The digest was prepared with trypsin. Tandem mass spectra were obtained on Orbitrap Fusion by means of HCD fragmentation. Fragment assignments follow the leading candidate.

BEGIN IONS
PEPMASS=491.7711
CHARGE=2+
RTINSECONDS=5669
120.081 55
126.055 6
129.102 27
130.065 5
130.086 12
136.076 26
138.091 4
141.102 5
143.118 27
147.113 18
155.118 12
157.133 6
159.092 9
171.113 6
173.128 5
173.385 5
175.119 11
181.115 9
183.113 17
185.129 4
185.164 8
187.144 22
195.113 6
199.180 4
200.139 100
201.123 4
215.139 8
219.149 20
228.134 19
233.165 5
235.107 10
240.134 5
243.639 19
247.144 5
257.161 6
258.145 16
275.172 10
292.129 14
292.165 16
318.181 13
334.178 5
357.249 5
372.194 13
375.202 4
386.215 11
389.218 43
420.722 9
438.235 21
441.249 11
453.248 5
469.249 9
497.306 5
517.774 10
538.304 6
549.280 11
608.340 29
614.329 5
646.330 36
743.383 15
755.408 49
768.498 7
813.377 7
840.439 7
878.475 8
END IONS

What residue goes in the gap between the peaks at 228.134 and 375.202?
The residue mass of phenylalanine (F) is 147.068, which matches the gap of 147.068.

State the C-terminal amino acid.
That is lysine (K).

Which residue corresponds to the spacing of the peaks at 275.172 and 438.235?
Delta = 163.063; match: tyrosine (Y) (residue mass 163.063).

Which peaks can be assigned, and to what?
147.113: y1 +K | 275.172: y2 +Q | 438.235: y3 +Y | 608.340: y5 +GI | 755.408: y6 +F | 228.134: b2 +NL | 375.202: b3 +F | 129.102: y1-H2O | 130.086: y1-NH3 | 257.161: y2-H2O | 258.145: y2-NH3 | 200.139: a2 | 318.181: int. LFG | 334.178: int. GIY | 120.081: Imm-F | 136.076: Imm-Y

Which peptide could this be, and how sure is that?
1) NLFGIYQK - 98%

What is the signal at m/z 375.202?
It is b3 at m/z 375.202: the first 3 residues (NLF), charge 1+.

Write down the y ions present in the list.
y1, y2, y3, y5 and y6.